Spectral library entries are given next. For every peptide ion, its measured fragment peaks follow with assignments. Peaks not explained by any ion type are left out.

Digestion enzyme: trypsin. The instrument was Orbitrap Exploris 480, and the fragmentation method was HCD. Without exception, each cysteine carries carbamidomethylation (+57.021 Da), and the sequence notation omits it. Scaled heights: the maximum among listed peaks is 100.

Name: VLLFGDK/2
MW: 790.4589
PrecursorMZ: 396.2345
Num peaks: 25
120.080 13 immonium F
129.102 19 y_1-H2O+
130.086 9 y_1-NH3+
147.112 24 y_1+
185.164 100 a_2+
199.179 9 int(LL-CO)
205.096 2 int(FG)
213.159 34 b_2+
227.174 7 int(LL)
233.164 18 int(LF-CO)
244.128 4 y_2-H2O+
245.112 1 y_2-NH3+
261.158 11 int(LF)
262.138 19 y_2+
301.149 3 y_3-H2O+
318.179 3 int(LFG)
319.159 61 y_3+
320.122 9 int(FGD)
433.206 7 int(LFGD)
448.215 3 y_4-H2O+
466.227 73 y_4+
561.304 2 y_5-H2O+
579.311 80 y_5+
674.383 1 y_6-H2O+
692.394 34 y_6+
Probability correct: 99%

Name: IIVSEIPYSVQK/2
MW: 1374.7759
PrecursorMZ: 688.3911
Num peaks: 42
129.101 2 y_1-H2O+
147.112 4 y_1+
159.112 2 int(VS-CO)
169.096 4 int(VS-H2O)
185.164 4 int(IV-CO)
187.107 7 int(VS)
199.072 1 int(SE-H2O)
199.179 100 a_2+
213.159 2 int(IV)
217.081 4 int(SE)
227.174 75 b_2+
233.127 3 int(PY-CO)
243.135 1 int(EI)
257.159 5 y_2-H2O+
258.142 7 y_2-NH3+
261.122 4 int(PY)
275.169 10 y_2+
298.138 13 int(VSE-H2O)
316.148 12 int(VSE)
326.243 9 b_3+
348.152 10 int(PYS)
361.195 3 y_6++
374.240 5 y_3+
395.262 2 b_4-H2O+
413.273 2 b_4+
447.218 6 int(PYSV)
461.270 12 y_4+
514.317 2 a_5+
524.302 5 b_5-H2O+
542.310 5 b_5+
575.278 8 int(PYSVQ)
624.332 3 y_5+
703.374 5 y_6-H2O+
704.357 5 y_6-NH3+
721.383 92 y_6+
834.466 19 y_7+
963.509 7 y_8+
1050.541 30 y_9+
1131.604 3 y_10-H2O+
1132.590 2 y_10-NH3+
1149.610 35 y_10+
1262.699 2 y_11+
Probability correct: 99%